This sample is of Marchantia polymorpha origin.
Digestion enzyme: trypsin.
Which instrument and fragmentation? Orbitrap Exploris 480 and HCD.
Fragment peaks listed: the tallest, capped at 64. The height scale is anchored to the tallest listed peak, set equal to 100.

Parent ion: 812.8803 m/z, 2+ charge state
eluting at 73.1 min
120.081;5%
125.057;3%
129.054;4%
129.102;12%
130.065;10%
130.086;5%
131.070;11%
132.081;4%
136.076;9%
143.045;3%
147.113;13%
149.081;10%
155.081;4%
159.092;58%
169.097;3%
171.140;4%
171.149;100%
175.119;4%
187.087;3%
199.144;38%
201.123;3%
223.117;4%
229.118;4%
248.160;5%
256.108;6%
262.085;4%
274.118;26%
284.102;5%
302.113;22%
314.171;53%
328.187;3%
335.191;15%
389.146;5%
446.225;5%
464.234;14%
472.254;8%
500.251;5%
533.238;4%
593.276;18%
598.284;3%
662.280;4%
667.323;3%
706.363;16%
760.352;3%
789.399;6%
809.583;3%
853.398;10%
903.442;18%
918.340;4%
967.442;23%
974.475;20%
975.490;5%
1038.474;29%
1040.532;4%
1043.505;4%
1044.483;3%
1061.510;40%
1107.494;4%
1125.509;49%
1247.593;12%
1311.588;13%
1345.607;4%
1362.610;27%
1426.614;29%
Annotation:
y1-18	129.102
y1-17	130.086
y1	147.113
imm. W	159.092
a2	171.149
b2	199.144
y2	248.160
WS-18 internal	256.108
NM(+15.99) internal	262.085
WS internal	274.118
DW internal	302.113
b3	314.171
y3	335.191
DWS internal	389.146
y4-18	446.225
y4	464.234
a4	472.254
b4	500.251
y5	593.276
y6	706.363
y7-64	789.399
y7	853.398
y8-64	903.442
y8	967.442
y9-64	974.475
y9	1038.474
y10-64	1061.510
y10-18	1107.494
y10	1125.509
y11-64	1247.593
y11	1311.588
y12-64	1362.610
y12	1426.614
Best hit: VVDWSANM(+15.99)LEESTK - 99%
Modifications: oxidation on M8
Formula: C69H109N17O26S
Precursor error: +0.6 ppm
Bonds covered: 12 of 13
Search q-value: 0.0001
Source protein: Ribonuclease (AXG93_1027s1120, A0A176W327)
Location: 335-348
Taxon: Marchantia polymorpha
Stretches of unproven order: none